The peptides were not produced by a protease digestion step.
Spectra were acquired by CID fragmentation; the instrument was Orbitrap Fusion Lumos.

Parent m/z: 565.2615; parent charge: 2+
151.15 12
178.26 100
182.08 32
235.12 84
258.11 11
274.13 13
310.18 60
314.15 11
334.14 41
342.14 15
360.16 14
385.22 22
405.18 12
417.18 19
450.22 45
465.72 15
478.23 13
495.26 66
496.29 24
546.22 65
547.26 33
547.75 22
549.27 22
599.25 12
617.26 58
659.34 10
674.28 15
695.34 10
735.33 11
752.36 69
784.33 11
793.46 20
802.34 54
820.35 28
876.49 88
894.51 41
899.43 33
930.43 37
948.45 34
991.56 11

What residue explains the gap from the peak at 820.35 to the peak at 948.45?
Taking the difference yields 128.10, in agreement with lysine (K), residue mass 128.09.

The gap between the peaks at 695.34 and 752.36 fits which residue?
A gap of 57.02 fits glycine (G), residue mass 57.02.

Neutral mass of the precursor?
Multiplying (m/z − 1.00728) by 2 gives a neutral mass of 1128.508 Da.

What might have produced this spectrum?
ETFGEAGQKY
Confidence: confident, 99%
Not ruled out: nothing close

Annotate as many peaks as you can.
y1 at 182.08 | y2 at 310.18 | y4 at 495.26 | y6 at 695.34 | y7 at 752.36 | y8 at 899.43 | y8^2 at 450.22 | b8 at 820.35 | b9 at 948.45 | y4-17 at 478.23 | y5-17 at 549.27 | y7-17 at 735.33 | b3-18 at 360.16 | b4-18 at 417.18 | b5-18 at 546.22 | b6-18 at 617.26 | b7-18 at 674.28 | b8-18 at 802.34 | b9-18 at 930.43 | b9-18^2 at 465.72 | internal GEA at 258.11 | internal FGE at 334.14 | internal AGQK at 385.22 | internal FGEA at 405.18